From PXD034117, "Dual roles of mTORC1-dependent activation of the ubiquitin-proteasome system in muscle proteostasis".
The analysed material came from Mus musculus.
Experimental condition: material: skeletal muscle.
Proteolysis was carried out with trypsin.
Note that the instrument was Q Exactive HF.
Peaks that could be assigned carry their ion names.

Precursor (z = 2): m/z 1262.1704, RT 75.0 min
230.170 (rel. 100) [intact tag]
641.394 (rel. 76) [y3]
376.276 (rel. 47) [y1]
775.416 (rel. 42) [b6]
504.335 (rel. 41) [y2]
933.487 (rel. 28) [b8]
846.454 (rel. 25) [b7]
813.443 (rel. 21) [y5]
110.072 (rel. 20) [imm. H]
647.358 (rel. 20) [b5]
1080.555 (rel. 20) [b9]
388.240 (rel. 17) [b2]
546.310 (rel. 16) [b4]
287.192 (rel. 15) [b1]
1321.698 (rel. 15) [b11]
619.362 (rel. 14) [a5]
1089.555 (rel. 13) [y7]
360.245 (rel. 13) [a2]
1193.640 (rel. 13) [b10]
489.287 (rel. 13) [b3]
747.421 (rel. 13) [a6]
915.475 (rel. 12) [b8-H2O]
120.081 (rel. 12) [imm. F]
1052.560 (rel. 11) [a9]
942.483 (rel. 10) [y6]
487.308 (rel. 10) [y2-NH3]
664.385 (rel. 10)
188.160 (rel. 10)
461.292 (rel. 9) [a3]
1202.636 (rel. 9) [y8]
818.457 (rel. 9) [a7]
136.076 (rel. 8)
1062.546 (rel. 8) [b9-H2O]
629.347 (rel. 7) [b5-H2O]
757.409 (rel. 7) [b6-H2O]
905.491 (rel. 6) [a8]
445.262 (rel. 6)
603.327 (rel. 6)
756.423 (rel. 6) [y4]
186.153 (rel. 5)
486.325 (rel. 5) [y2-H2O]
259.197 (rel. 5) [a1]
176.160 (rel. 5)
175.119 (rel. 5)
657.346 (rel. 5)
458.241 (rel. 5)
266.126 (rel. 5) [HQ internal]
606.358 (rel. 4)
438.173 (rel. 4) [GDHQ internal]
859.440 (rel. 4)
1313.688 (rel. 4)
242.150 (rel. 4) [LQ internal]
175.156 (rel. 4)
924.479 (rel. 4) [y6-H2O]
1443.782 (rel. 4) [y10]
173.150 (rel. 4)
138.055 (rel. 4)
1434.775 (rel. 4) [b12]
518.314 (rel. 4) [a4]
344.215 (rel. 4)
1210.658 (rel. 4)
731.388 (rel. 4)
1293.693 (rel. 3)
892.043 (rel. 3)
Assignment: [+229.1629]-GTTGTQASFLQLFEGDHQK[+229.1629] [firm]
Molecular formula: C106[13C]8H177N27[15N]2O35
Mass error: +3.6 ppm
Share of listed intensity explained: 87%
Backbone bonds with an ion: 18 of 18
Protein: Adenylosuccinate lyase (Adsl, P54822)
Species: Mus musculus
Observed mass: 2522.326 Da
Order not fixed by the main ion series: none